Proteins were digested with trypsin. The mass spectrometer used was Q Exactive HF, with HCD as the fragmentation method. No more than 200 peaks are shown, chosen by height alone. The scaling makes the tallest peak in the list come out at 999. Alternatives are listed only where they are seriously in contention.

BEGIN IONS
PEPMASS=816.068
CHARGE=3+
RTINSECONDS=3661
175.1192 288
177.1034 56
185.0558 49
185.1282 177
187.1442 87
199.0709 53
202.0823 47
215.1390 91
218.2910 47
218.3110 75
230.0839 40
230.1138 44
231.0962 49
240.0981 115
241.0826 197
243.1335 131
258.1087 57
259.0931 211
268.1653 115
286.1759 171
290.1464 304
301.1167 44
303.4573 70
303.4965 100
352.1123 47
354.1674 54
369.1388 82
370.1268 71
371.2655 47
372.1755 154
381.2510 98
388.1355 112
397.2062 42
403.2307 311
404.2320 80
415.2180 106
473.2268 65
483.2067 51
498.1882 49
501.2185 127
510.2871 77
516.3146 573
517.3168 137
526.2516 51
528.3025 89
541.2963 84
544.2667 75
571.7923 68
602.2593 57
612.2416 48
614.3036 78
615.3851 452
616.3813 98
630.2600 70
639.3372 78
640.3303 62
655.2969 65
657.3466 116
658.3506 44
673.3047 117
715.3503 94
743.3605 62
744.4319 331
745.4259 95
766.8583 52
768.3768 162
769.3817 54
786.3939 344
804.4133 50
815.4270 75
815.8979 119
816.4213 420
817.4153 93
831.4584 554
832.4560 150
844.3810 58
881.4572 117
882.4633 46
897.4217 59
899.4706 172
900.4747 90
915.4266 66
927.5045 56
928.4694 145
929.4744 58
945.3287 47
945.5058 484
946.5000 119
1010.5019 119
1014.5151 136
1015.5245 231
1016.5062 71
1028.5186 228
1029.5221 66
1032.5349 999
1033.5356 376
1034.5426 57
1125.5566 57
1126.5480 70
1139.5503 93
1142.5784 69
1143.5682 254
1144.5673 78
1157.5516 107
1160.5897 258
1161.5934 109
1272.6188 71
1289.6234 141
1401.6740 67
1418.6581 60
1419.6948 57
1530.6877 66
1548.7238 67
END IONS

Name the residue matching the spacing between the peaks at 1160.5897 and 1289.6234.
Difference 129.0337, in line with glutamate (E) (residue mass 129.0426).

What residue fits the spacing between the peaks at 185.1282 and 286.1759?
Delta = 101.0477; match: threonine (T) (residue mass 101.0477).

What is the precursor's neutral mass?
(m/z − 1.00728) × 3 = 2445.182 Da.

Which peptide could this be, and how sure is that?
IATLEEELEEEQSNSEVLLDR (secure, 99%)

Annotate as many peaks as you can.
y1 at 175.12 | b2 at 185.13 | int. TL-CO at 187.14 | int. SN at 202.08 | int. TL at 215.14 | int. EQ-CO at 230.11 | int. EE-CO at 231.10 | int. EQ-H2O at 240.10 | int. EE-H2O at 241.08 | int. LE at 243.13 | int. EQ at 258.11 | int. EE at 259.09 | b3-H2O at 268.17 | b3 at 286.18 | y2 at 290.15 | int. LEE-H2O at 354.17 | int. EEE-H2O at 370.13 | int. LEE at 372.18 | b4-H2O at 381.25 | int. EEE at 388.14 | y3 at 403.23 | y3+i at 404.23 | int. ATLE at 415.22 | int. TLEE at 473.23 | int. LEEE at 501.22 | b5-H2O at 510.29 | y4 at 516.31 | y4+i at 517.32 | b5 at 528.30 | y10-H2O(2+) at 571.79 | y5 at 615.39 | b6-H2O at 639.34 | b6 at 657.35 | b6+i at 658.35 | y6 at 744.43 | b7-H2O at 768.38 | b7-H2O+i at 769.38 | b7 at 786.39 | y7 at 831.46 | y7+i at 832.46 | b8-H2O at 881.46 | b8-H2O+i at 882.46 | b8 at 899.47 | b8+i at 900.47 | y8-H2O at 927.50 | y8-NH3 at 928.47 | y8-NH3+i at 929.47 | y8 at 945.51 | b9-H2O at 1010.50 | y9-H2O at 1014.52 | b9 at 1028.52 | b9+i at 1029.52 | y9 at 1032.53 | y9+i at 1033.54 | y9+2i at 1034.54 | b10-H2O at 1139.55 | y10-H2O at 1142.58 | y10-NH3 at 1143.57 | y10-NH3+i at 1144.57 | b10 at 1157.55 | y10 at 1160.59 | y10+i at 1161.59 | y11-NH3 at 1272.62 | y11 at 1289.62 | y12-NH3 at 1401.67 | y12 at 1418.66 | y13-NH3 at 1530.69

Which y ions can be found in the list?
y1, y2, y3, y4, y5, y6, y7, y8, y9, y10, y11 and y12.

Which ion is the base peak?
Assignment for m/z 1032.5349: y9, i.e. the last 9 residues (SNSEVLLDR), charge 1+.

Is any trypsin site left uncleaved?
No, none.

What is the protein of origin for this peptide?
Myosin heavy chain, non-muscle (zip, Q99323), residues 1822 to 1842; number of other genes with the same peptide: 1.